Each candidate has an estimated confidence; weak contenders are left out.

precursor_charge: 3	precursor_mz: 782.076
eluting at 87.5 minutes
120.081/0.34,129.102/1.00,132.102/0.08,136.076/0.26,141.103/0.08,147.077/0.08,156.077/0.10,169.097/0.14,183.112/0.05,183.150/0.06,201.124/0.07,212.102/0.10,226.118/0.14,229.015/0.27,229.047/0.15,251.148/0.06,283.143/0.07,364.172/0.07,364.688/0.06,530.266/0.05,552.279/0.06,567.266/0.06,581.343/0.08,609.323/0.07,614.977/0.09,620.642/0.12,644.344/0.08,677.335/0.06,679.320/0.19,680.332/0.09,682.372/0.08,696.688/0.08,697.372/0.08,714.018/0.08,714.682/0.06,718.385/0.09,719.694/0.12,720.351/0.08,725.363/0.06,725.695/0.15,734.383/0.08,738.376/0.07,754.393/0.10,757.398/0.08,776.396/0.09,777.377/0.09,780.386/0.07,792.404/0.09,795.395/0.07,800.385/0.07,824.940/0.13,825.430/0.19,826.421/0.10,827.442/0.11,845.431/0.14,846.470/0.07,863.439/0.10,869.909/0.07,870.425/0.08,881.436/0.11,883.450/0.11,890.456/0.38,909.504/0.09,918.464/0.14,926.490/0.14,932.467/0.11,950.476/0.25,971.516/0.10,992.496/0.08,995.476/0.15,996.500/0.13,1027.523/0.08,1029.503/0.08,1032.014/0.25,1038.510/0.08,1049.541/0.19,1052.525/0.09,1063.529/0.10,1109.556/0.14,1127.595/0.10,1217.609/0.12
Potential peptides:
- KTPQIC(+57.02)VVGSGPAGFYTAQHLL (strong)
Elemental formula: C106H166N28O30S
Theoretical neutral mass: 2343.2045 Da
Intensity explained: 18%
Observed mass: 2343.206 Da
Order not fixed by the main ion series: K1-C6, V8-G11, P12-A13, G14-T17, A18-L21
Ions assigned:
immonium F: 120.081
y1: 132.102
immonium Y: 136.076
b6^2: 364.688
y10-NH3^2: 552.279
y5: 581.343
y11^2: 609.323
precursor-NH3^3: 776.396
b7: 827.442
b8-NH3: 909.504
y9: 1049.541
b11-H2O: 1109.556
b11: 1127.595
y11: 1217.609

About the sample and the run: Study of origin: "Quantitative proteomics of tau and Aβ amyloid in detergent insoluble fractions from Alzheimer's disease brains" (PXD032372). Source species: Homo sapiens. Sample details: material: frontal cortex; clinical group: Alzheimer's disease. Protease used: Lys-N. Acquisition details: instrument Orbitrap Eclipse, fragmentation HCD.